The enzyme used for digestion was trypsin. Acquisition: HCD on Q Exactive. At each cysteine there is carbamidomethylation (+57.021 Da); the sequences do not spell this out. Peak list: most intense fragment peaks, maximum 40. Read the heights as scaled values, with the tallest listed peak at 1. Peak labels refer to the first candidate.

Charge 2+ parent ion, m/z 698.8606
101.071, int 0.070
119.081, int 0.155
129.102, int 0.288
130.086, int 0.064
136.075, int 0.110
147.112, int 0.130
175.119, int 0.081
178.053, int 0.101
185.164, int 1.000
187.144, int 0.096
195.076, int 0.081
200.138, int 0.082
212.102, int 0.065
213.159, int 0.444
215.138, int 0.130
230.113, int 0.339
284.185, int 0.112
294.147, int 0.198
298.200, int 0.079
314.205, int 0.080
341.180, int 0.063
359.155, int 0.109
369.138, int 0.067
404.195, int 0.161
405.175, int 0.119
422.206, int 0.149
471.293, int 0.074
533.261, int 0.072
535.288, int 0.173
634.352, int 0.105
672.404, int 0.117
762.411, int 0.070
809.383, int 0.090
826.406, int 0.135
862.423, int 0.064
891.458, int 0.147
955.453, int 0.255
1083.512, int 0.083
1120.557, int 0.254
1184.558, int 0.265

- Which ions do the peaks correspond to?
  immonium Q 101.071, y1-H2O 129.102, y1-NH3 130.086, immonium Y 136.075, y1 147.112, a2 185.164, internal-IT-CO 187.144, internal-TQ-H2O 212.102, b2 213.159, internal-IT 215.138, internal-TQ 230.113, y2 294.147, b3 314.205, internal-TQE 359.155, y3-H2O 404.195, y3-NH3 405.175, y3 422.206, y4-CH4SO 471.293, y8-H2O²⁺ 533.261, y4 535.288, y5-CH4SO 634.352, y6-CH4SO 762.411, y6-NH3 809.383, y6 826.406, b7 862.423, y7-CH4SO 891.458, y7 955.453, y8 1083.512, y9-CH4SO 1120.557, y9 1184.558

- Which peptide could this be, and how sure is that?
    VITQEQYLQM[Oxidation]K, 99%

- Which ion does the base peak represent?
  Peak at m/z 185.164, assigned a2: the first 2 residues (VI), charge 1+, minus CO.

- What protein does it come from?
  2-oxoglutarate dehydrogenase, mitochondrial (ogdh, Q54JE4, Dictyostelium discoideum), residues 541 to 551.

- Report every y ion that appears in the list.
  y1, y2, y3, y4, y6, y7, y8 and y9.